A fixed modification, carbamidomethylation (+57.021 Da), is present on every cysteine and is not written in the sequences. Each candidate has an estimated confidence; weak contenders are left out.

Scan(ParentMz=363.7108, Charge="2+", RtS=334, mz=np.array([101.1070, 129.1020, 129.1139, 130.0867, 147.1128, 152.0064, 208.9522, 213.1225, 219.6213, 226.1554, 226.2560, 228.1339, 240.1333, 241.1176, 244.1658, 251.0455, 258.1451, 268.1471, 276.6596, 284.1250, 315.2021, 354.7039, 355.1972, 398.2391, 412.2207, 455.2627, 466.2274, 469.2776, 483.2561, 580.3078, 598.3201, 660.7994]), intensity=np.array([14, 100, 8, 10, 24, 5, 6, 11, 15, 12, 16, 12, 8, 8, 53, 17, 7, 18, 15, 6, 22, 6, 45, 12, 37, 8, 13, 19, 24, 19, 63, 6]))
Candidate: PGEKAPK (long shot); alternatively KDPAPAK (long shot)
Precursor neutral mass: 725.407 Da
Peak assignments (first sequence): y1-H2O (129.10); y2 (244.17); precursor-NH3++ (355.20); b4 (412.22); b5 (483.26); y1 (147.11); y3 (315.20); b6 (580.31); immonium K (101.11); b5-NH3 (466.23); y2-H2O (226.16); y1-NH3 (130.09); int(EK-H2O) (240.13); a5 (455.26); int(EK) (258.15); precursor-H2O++ (354.70); b3 (284.13)

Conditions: The sample was digested using trypsin. What were the spectra measured on? Orbitrap Exploris 480.